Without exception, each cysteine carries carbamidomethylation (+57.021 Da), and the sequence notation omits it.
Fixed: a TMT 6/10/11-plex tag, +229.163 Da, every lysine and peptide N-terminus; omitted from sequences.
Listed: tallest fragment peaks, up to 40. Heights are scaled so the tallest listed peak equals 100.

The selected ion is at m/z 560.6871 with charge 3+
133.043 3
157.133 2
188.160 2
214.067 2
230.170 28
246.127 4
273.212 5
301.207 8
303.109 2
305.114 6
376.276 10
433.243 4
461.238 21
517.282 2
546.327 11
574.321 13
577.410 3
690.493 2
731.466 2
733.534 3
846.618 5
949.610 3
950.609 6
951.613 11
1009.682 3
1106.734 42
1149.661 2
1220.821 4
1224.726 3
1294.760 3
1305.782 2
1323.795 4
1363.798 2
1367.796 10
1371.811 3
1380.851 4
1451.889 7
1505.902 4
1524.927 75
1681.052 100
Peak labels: y1 376.276, y2 733.534, y3 846.618, y4 1009.682, y5 1106.734, b1 301.207, b2 461.238, b3 574.321, a1 273.212, a2 433.243, a3 546.327, internal-PYLK 731.466, Imm-C(cam) 133.043, cleaved tag 230.170
Leading candidate: ACIPYLKK
Confidence: almost certain, 99%
Modifications: only the fixed ones | Calculated monoisotopic mass: 1679.0413 Da | Precursor error: -1.1 ppm | Intensity explained: 37% | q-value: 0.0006 | Observed mass: 1679.039 Da

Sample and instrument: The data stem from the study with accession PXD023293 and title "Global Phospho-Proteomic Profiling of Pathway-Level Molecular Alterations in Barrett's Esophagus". The sample was sourced from Homo sapiens. Biopsies lysed in 8 M urea, homogenized, reduced/alkylated, trypsin digested, TMT-11plex labelled and pooled; offline reverse-phase fractionation (discovery cohort); TiO2 phosphopeptide enrichment; Easy nLC 1200 nanoflow LC on Q Exactive HF-X, HCD; MaxQuant search. Sample details: material: esophageal biopsy; multiplexed: Barrett's esophagus, paired adjacent normal and non-Barrett's control biopsies. Digest: trypsin. MS/MS acquired on Q Exactive HF-X. Where isotope peaks gave a fragment's charge, it was converted to its singly charged m/z.